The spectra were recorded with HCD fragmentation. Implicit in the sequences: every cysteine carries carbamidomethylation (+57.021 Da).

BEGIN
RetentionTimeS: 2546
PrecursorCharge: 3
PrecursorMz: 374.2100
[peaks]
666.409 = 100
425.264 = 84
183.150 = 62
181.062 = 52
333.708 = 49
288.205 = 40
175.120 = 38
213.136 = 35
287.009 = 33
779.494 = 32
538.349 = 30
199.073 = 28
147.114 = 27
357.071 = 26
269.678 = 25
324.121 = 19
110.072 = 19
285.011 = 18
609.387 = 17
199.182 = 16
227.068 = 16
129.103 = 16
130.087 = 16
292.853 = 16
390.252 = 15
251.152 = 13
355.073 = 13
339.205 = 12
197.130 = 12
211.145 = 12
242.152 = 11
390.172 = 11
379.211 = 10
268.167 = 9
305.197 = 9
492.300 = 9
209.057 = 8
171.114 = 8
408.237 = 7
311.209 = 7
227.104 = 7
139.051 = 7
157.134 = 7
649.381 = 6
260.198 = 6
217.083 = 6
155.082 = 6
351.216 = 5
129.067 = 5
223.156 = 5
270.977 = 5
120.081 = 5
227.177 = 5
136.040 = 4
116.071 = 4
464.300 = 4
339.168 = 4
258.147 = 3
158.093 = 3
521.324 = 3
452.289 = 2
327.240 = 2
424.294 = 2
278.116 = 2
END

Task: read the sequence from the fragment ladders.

Given a precursor m/z of 374.2100 and a charge of 3+, the neutral mass equals 1119.608 Da.

y series, C-terminal residue first, counted from water plus a proton (19.018):
y1 175.120: +156.102 = R
y2 288.205: +113.085 = L/I
y3 425.264: +137.059 = H
y4 538.349: +113.085 = L/I
y5 609.387: +71.038 = A
y6 666.409: +57.022 = G
y7 779.494: +113.085 = L/I
Spacing between the final y ion and MH+: 341.12 = a stretch of undetermined residues

These singly charged ions give only part of the sequence: {341.12}LGALHLR. Read L as L or I.

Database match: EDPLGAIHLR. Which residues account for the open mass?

Gap 341.12 -> EDP (341.122)
Peptide mass: 1119.604 Da (calculated).

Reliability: 0.99
Ion assignments: {"y6": 666.409, "y3": 425.264, "PL-CO internal": 183.150, "y6++": 333.708, "y2": 288.205, "y1": 175.120, "y3++": 213.136, "y7": 779.494, "y4": 538.349, "y4++": 269.678, "b3-H2O": 324.121, "imm. H": 110.072, "y5": 609.387, "b2-H2O": 227.068, "y8+++": 292.853, "y7++": 390.252, "IH internal": 251.152, "PLGA internal": 339.205, "PL internal": 211.145, "LGA internal": 242.152, "GAIH internal": 379.211, "PLG internal": 268.167, "y5++": 305.197, "LG internal": 171.114, "y3-NH3": 408.237, "y6-NH3": 649.381, "a2": 217.083, "GA internal": 129.067, "IH-CO internal": 223.156, "y1-NH3": 158.093, "y4-NH3": 521.324, "PLGAI internal": 452.289}